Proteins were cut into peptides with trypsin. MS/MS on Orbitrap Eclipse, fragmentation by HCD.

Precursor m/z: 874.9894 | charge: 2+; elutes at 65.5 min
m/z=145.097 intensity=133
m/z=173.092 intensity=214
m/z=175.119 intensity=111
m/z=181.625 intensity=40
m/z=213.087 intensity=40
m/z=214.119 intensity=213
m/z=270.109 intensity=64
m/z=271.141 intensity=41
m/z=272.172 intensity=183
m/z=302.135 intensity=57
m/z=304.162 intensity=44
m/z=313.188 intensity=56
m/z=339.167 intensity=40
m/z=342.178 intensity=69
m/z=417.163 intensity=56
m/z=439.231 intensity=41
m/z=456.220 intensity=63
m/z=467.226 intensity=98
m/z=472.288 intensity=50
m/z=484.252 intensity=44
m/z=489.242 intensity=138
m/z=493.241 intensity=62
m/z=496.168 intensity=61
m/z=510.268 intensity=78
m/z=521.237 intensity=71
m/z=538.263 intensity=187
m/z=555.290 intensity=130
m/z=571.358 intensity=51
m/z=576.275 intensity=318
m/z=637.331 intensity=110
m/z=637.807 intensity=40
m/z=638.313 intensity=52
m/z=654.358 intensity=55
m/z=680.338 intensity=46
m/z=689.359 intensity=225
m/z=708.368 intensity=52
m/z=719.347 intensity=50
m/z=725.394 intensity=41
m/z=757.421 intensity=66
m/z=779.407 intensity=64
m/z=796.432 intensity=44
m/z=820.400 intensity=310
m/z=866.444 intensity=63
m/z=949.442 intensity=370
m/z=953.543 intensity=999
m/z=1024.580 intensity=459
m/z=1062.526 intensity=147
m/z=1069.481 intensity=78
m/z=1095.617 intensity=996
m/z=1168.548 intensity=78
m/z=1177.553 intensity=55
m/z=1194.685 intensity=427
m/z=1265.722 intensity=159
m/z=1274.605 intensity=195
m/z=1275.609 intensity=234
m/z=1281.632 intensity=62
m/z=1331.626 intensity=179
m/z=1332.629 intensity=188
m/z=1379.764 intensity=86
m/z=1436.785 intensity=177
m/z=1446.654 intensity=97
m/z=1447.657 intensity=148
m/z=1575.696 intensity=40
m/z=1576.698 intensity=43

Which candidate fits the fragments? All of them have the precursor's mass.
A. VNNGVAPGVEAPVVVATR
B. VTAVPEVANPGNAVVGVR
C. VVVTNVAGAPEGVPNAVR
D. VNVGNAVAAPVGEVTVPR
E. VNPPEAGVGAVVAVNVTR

Best fit: D
Matched b and y ions by option: 6 for A, 1 for B, 1 for C, 19 for D and 2 for E.

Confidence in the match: 99%
Ion assignments: {"y1": 175.119, "b2": 214.119, "internal NVG": 271.141, "y2": 272.172, "b3": 313.188, "internal VGNA": 342.178, "b5-NH3": 467.226, "y4": 472.288, "b5": 484.252, "b6-NH3": 538.263, "b6": 555.290, "y5": 571.358, "b7-NH3": 637.331, "b7": 654.358, "b8-NH3": 708.368, "b8": 725.394, "y7": 757.421, "b9-NH3": 779.407, "b9": 796.432, "y9": 953.543, "y10": 1024.580, "y11": 1095.617, "y12": 1194.685, "y13": 1265.722, "y14": 1379.764, "y15": 1436.785}
Likely interfering peptide: TAEDGPDLEMLSGQER (2+, m/z 874.40): b2 173.092, b3 302.135, y2 304.162, b4 417.163, y4 489.242, y5 576.275, y6 689.359, y7 820.400, y8 949.442, y9 1062.526, y10 1177.553, y11 1274.605, y12 1331.626, y13 1446.654, y14 1575.696